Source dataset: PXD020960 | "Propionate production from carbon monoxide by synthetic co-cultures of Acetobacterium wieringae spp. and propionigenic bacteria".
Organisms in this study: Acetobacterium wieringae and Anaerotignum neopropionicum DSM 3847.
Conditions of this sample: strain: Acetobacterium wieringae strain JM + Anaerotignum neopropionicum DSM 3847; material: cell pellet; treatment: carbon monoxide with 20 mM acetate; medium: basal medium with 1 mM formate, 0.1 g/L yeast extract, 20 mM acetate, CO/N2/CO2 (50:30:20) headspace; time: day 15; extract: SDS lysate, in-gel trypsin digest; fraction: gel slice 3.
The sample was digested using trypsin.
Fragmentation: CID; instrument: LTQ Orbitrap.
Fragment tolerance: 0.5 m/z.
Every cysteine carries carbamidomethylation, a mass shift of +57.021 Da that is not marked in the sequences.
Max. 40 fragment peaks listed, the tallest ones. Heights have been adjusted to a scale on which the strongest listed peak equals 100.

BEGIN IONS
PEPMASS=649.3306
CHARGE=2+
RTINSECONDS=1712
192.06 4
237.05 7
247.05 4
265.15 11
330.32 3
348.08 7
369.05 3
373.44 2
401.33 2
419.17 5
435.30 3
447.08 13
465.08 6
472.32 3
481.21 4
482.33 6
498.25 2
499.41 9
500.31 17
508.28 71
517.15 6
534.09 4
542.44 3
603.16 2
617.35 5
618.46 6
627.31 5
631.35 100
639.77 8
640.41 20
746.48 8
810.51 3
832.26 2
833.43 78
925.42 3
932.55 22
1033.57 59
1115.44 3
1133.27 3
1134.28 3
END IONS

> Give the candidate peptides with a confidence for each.
* YTTVSEEDILK - 99%

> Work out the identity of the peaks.
247.05 b2-H2O, 265.15 b2, 348.08 b3-H2O, 373.44 y3, 508.28 y9-H2O++, 617.35 y5, 640.41 precursor-H2O++, 746.48 y6, 810.51 b7, 833.43 y7, 925.42 b8, 932.55 y8, 1033.57 y9

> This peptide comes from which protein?
Homoserine O-acetyltransferase (metA, A0A136WF97, Anaerotignum neopropionicum), residues 194 to 204.

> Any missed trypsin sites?
None.